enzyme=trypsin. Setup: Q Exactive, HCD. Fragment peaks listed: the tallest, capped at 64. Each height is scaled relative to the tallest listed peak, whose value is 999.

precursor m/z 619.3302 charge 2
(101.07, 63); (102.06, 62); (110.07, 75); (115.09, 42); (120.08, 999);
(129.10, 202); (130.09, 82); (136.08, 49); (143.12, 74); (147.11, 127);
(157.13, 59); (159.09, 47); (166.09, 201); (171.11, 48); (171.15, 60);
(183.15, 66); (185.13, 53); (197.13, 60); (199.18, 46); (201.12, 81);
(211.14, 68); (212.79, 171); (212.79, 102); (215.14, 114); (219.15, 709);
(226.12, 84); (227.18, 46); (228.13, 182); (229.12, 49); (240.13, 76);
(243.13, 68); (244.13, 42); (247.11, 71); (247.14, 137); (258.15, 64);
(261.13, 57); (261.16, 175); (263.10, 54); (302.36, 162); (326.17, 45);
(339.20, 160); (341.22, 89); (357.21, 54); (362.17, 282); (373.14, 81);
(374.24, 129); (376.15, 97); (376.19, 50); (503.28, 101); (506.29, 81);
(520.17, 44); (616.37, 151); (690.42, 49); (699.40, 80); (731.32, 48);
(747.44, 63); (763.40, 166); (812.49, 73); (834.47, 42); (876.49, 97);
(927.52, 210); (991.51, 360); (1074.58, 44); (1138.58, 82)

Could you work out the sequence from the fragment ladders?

Precursor: m/z 619.3302; charge: 2+; neutral mass: 1236.646 Da.

y ions in order from the C-terminus, measured from water plus a proton (19.018):
y1 147.11: +128.09 = K
y2 261.16: +114.05 = N
y3 374.24: +113.08 = L/I
y4 503.28: +129.04 = E
y5 616.37: +113.09 = L/I
y6 763.40: +147.03 = M(+15.99)
y7 876.49: +113.09 = L/I
y8 991.51: +115.02 = D
y9 1138.58: +147.07 = F
How far from the last y ion to MH+? 99.07 = V

The b series is read from the N-terminus and starts from a proton (1.007):
b2 247.14: +246.13 = a gap consistent with F + V
b3 362.17: +115.03 = D

VFDLM(+15.99)LELNK is the matched peptide, and its calculated mass is 1236.642 Da. The steps do not tell L from I, so the letters chosen there are not shown by the ladders.

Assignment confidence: near certain
Assignments:
102.06 → immonium E
120.08 → immonium F
129.10 → y1-H2O+
130.09 → y1-NH3+
147.11 → y1+
201.12 → int(DL-CO)
215.14 → int(LE-CO)
219.15 → a2+
228.13 → int(LN)
229.12 → int(DL)
243.13 → int(LE)
244.13 → y2-NH3+
247.14 → b2+
261.13 → int(LM(+15.99))
261.16 → y2+
263.10 → int(FD)
357.21 → y3-NH3+
362.17 → b3+
374.24 → y3+
376.15 → int(DLM(+15.99))
376.19 → int(FDL)
503.28 → y4+
616.37 → y5+
699.40 → y6-CH4SO+
763.40 → y6+
812.49 → y7-CH4SO+
876.49 → y7+
927.52 → y8-CH4SO+
991.51 → y8+
1074.58 → y9-CH4SO+
1138.58 → y9+